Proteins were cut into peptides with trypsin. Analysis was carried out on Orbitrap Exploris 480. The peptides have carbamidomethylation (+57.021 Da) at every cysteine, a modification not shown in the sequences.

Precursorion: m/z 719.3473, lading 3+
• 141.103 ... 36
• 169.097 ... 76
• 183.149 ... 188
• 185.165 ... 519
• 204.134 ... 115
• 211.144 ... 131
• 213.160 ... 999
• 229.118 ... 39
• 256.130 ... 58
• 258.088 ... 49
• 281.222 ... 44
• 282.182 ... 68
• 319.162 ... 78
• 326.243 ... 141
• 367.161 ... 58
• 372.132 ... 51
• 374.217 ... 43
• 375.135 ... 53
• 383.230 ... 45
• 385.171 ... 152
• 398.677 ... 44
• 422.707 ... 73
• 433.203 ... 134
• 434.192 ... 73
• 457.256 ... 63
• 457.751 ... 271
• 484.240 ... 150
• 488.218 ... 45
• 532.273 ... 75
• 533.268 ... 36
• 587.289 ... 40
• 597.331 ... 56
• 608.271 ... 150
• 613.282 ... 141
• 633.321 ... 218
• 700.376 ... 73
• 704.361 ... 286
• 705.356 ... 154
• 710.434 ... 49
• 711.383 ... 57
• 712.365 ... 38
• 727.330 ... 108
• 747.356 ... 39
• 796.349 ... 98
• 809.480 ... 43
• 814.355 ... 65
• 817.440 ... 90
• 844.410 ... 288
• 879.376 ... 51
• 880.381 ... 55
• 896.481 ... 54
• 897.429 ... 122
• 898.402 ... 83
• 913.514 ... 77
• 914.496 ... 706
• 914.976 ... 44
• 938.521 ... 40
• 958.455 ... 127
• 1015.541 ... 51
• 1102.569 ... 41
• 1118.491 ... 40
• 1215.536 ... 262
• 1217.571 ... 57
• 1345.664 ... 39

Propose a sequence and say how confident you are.
LVIDGMALQPCNPNCVQAR (very high, 99%)

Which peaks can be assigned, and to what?
a(2) 185.165, b(2) 213.160, b(3) 326.243, int. PCN 372.132, y(3) 374.217, int. DGMA 375.135, y(7)++ 422.707, y(10)++ 608.271, y(5) 633.321, b(7) 700.376, y(6) 747.356, y(7) 844.410, y(8) 958.455, y(9) 1118.491, y(10) 1215.536

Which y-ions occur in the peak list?
y3, y5, y6, y7, y8, y9 and y10.